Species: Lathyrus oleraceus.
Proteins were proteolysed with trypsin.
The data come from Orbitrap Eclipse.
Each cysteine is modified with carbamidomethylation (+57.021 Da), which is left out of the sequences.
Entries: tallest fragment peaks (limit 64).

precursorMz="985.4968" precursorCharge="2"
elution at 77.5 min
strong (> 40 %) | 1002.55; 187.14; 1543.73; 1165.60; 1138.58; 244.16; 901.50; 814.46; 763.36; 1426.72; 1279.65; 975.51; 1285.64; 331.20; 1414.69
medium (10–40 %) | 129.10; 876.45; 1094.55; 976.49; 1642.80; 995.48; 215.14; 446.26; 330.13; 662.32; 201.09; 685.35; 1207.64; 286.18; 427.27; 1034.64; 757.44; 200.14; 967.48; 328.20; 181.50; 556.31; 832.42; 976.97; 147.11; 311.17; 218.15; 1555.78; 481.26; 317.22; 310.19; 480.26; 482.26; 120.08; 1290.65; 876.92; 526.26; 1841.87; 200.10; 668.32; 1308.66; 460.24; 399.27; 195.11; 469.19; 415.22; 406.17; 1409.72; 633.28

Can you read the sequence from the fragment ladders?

Precursor: m/z 985.4968; charge: 2+; neutral mass: 1968.979 Da.

For the y series, read from the C-terminus and start from water plus a proton (19.018):
y1 147.11: +128.09 = K
y2 244.16: +97.05 = P
y3 331.20: +87.04 = S
y4 460.24: +129.04 = E
y(n) 662.32: +202.08 = tentatively A + M, or T + T, order unknown
y(n) 763.36: +101.04 = T
y(n) 876.45: +113.09 = L/I
y(n) 975.51: +99.06 = V
y(n) 1138.58: +163.07 = Y
y(n) 1285.64: +147.06 = F
y(n) 1414.69: +129.05 = E
y(n) 1543.73: +129.04 = E
y(n) 1642.80: +99.07 = V
MH+ - last y ion: 327.19 = a gap of unknown composition

b ions read from the N-terminal end; the starting point is a proton (1.007):
b2 200.14: +199.13 = tentatively A + K, order unknown
b3 328.20: +128.06 = Q
b4 427.27: +99.07 = V
b5 556.31: +129.04 = E
b6 685.35: +129.04 = E
b7 832.42: +147.07 = F
b8 995.48: +163.06 = Y
b9 1094.55: +99.07 = V
b10 1207.64: +113.09 = L/I

Reading, N- to C-terminus: <199.13>QVEEFYVLT<202.08>ESPK (unresolved stretches are given as masses). Leu and Ile weigh the same, so both are written L.

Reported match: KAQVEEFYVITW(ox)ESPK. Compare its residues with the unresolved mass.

199.13: KA, 199.132 by calculation
202.08: W(ox), 202.074 by calculation
Peptide mass: 1968.983 Da (calculated).

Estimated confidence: very likely, 90%
Fragment annotation: imm. F (120.08), y_1-18 (129.10), y_1 (147.11), int IT-28 (187.14), int AQ (200.10), b_2 (200.14), int IT (215.14), y_2 (244.16), b_3-18 (310.19), b_3-17 (311.17), b_3 (328.20), y_3 (331.20), a_4 (399.27), b_4 (427.27), y_4 (460.24), b_5 (556.31), y_5 (662.32), b_6 (685.35), y_6 (763.36), b_7 (832.42), y_7 (876.45), y_14-18^2 (876.92), y_8 (975.51), parent-18^2 (976.49), b_8 (995.48), b_9 (1094.55), y_9 (1138.58), b_10 (1207.64), y_10 (1285.64), y_11 (1414.69), y_12 (1543.73), y_13 (1642.80)